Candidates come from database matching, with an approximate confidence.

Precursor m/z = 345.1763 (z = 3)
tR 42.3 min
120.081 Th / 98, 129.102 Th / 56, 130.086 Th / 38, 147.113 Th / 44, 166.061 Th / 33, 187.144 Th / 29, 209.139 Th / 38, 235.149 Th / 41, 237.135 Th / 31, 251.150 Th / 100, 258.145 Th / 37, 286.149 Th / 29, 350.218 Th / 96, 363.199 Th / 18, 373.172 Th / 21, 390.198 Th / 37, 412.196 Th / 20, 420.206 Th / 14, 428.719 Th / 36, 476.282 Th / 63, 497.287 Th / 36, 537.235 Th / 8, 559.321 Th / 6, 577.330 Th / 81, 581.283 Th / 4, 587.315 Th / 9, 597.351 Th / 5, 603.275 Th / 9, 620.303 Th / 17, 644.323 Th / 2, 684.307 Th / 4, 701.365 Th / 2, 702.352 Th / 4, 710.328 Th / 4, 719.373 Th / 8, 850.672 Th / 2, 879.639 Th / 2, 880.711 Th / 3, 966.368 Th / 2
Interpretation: IHVFM[Oxidation]NEK
Certainty: 0.99
Matched intensity: 62%
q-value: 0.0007
From protein: WD repeat-containing protein 76 (WDR76, Q9H967)
Location: 617-624
Precursor neutral mass: 1032.507 Da
Order not shown by the fragments: I1-H2, N6-E7
Ion assignments:
| m/z | ion |
|---|---|
| 120.081 | immonium F |
| 129.102 | y1-18 |
| 130.086 | y1-17 |
| 147.113 | y1 |
| 209.139 | int. HV-28 |
| 237.135 | int. HV |
| 251.150 | b2 |
| 258.145 | y2-18 |
| 350.218 | b3 |
| 373.172 | y3-17 |
| 390.198 | y3 |
| 497.287 | b4 |
| 537.235 | y4 |
| 620.303 | y5-64 |
| 644.323 | b5 |
| 684.307 | y5 |
| 719.373 | y6-64 |

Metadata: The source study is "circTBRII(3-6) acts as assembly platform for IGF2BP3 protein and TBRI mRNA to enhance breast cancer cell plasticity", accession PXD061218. Taxon: Homo sapiens. Enzyme used for proteolysis: trypsin. Which instrument and fragmentation? Orbitrap Exploris 480 and HCD.